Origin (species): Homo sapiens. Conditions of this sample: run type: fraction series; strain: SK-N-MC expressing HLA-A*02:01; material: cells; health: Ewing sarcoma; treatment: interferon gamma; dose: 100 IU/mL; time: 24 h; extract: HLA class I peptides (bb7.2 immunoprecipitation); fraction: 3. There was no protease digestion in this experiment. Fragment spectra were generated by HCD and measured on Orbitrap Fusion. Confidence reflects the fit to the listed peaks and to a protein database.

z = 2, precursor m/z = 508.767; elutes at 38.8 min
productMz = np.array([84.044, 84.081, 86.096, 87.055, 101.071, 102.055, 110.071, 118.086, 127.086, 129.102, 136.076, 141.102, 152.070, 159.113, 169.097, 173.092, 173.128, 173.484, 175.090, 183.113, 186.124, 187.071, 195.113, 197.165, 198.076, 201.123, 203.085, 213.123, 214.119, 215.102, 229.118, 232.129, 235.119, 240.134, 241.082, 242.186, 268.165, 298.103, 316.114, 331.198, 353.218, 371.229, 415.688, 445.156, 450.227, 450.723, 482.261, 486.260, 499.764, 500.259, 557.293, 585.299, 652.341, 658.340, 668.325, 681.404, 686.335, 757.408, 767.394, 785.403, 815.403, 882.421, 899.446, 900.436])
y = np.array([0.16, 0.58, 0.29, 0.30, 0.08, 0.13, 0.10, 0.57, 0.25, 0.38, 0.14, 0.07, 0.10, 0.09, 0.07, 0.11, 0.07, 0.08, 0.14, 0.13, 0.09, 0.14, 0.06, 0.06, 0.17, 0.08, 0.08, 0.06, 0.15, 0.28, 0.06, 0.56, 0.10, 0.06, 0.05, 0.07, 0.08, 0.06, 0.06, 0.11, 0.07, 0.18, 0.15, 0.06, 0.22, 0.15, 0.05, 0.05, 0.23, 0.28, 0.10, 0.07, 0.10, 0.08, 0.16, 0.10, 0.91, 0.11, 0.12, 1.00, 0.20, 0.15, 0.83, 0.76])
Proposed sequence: KLEEGEVNV
ID confidence: secure, 99%
Intensity explained: 64%; Cleavages seen: 6 of 8; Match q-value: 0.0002; Source protein: E3 ubiquitin-protein ligase TRIM22 (TRIM22, Q8IYM9); Protein's organism: Homo sapiens; Order not fixed by the main ion series: K1-L2, E4-G5
Peak labels:
- y1, 118.086
- y2, 232.129
- y3, 331.198
- b2, 242.186
- b3, 371.229
- b5, 557.293
- b6, 686.335
- b7, 785.403
- b8, 899.446
- b8^2, 450.227
- y2-H2O, 214.119
- y2-NH3, 215.102
- b3-H2O, 353.218
- b4-H2O, 482.261
- b6-H2O, 668.325
- b7-H2O, 767.394
- b8-NH3, 882.421
- a6, 658.340
- a7, 757.408
- p-H2O^2, 499.764
- internal EG, 187.071
- internal EV-CO, 201.123
- internal EV, 229.118
- internal EEG-H2O, 298.103
- internal EEG, 316.114
- internal EEGE, 445.156
- imm(E-H2O), 84.044
- imm(K-NH3), 84.081
- imm(L/I), 86.096
- imm(N), 87.055
- imm(E), 102.055